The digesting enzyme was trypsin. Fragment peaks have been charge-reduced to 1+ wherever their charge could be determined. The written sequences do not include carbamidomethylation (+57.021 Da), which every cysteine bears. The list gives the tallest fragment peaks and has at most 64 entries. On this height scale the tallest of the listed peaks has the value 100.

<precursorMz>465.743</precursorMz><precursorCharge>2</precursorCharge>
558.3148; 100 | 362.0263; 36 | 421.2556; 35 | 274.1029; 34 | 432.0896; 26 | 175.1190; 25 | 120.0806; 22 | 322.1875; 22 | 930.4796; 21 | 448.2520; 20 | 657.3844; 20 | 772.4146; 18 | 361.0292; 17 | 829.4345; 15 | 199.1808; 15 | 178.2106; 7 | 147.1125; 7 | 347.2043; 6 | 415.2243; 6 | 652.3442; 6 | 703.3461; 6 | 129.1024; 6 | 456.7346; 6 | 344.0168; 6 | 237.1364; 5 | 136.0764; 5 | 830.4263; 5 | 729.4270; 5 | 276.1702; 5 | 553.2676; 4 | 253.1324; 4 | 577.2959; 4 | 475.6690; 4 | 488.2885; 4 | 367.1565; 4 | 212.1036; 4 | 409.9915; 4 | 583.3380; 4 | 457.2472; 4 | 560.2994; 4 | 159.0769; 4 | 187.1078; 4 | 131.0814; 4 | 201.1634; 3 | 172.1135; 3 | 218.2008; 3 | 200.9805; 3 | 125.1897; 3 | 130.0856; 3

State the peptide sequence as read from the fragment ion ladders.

Taking the precursor at m/z 465.743 with its charge of 2+, we get a neutral mass of 929.471 Da.

y fragments, read from the C-terminus, starting with one water and one proton (19.018):
y1 175.1190: +156.1012 = R
y2 322.1875: +147.0685 = F
y3 421.2556: +99.0681 = V
y4 558.3148: +137.0592 = H
y5 657.3844: +99.0696 = V
y6 772.4146: +115.0302 = D
y7 829.4345: +57.0199 = G
Last y ion to whole peptide (MH+): 101.04 = T

b series read N-terminus first; origin at a proton (1.007):
b2 159.0769: +158.0696 = a gap, perhaps A + S, or G + T
b3 274.1029: +115.0260 = D

The sequence assigned to this spectrum is TGDVHVFR, and its computed mass is 929.472 Da.

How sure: 0.99
Matched peaks:
120.08 → imm F
131.08 → a2
159.08 → b2
175.12 → y1
237.14 → internal VH
274.10 → b3
322.19 → y2
415.22 → y7^2
421.26 → y3
456.73 → precursor-H2O^2
558.31 → y4
657.38 → y5
772.41 → y6
829.43 → y7
930.48 → precursor